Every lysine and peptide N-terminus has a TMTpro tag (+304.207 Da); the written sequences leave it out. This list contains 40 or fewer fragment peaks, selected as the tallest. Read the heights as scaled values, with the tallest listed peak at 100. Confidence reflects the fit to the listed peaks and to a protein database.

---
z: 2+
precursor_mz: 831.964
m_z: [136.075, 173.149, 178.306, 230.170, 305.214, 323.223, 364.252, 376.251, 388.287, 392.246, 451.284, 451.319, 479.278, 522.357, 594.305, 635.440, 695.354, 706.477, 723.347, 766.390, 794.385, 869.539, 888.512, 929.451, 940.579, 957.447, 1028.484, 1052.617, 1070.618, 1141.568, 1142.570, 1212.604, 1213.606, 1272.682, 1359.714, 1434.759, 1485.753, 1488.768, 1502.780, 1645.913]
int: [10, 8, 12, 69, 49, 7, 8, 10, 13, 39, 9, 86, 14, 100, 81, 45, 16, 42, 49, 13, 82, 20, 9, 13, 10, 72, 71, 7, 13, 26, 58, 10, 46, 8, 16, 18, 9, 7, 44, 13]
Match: SSDEAYAIAK, 99%
Matched intensity: 70%
Backbone bonds with an ion: 9 of 9
Protein's organism: Mus musculus
Neutral mass: 1661.913 Da
Order taken from the database: none
Peak assignments: {"451.319": "y1", "522.357": "y2", "635.440": "y3", "706.477": "y4", "869.539": "y5", "940.579": "y6", "392.246": "b1", "479.278": "b2", "594.305": "b3", "723.347": "b4", "794.385": "b5", "957.447": "b6", "1028.484": "b7", "1141.568": "b8", "1212.604": "b9", "364.252": "a1", "451.284": "a2", "695.354": "a4", "766.390": "a5", "929.451": "a6", "136.075": "immonium Y", "305.214": "cleaved tag"}

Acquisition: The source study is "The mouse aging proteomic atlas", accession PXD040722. The specimen is from Mus musculus. Protein digestion was performed with trypsin. Instrument = Orbitrap Fusion Lumos.